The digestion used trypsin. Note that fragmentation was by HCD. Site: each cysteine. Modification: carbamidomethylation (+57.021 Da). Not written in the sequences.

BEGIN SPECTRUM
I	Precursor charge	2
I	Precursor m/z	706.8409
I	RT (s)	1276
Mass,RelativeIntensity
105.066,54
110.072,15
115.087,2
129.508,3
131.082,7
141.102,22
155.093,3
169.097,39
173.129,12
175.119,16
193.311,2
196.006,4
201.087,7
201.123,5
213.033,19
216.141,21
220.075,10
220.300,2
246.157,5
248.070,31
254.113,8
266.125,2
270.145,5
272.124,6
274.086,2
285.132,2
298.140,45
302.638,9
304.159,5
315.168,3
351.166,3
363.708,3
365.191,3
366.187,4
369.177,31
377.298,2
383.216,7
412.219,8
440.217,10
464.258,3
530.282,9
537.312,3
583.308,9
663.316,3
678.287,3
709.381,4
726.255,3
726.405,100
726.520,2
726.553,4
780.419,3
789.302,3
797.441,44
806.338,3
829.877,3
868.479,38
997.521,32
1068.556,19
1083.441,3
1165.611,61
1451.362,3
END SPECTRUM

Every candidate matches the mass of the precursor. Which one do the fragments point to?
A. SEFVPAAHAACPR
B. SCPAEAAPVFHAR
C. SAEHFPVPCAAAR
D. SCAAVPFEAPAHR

B, namely SCPAEAAPVFHAR. Series b and y, matched ions: 2 for A, 14 for B, 3 for C and 6 for D.

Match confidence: secure
Fragment assignments: {"110.072": "imm(H)", "141.102": "PA-CO internal", "169.097": "PA internal", "175.119": "y1", "201.087": "AE internal", "220.075": "a2", "246.157": "y2", "248.070": "b2", "254.113": "AEA-H2O internal", "272.124": "AEA internal", "285.132": "FH internal", "298.140": "PAE internal", "363.708": "y6++", "366.187": "y3-NH3", "369.177": "PAEA internal", "383.216": "y3", "440.217": "PAEAA internal", "530.282": "y4", "583.308": "y11++", "663.316": "y12++", "709.381": "y6-NH3", "726.405": "y6", "780.419": "y7-NH3", "797.441": "y7", "868.479": "y8", "997.521": "y9", "1068.556": "y10", "1165.611": "y11"}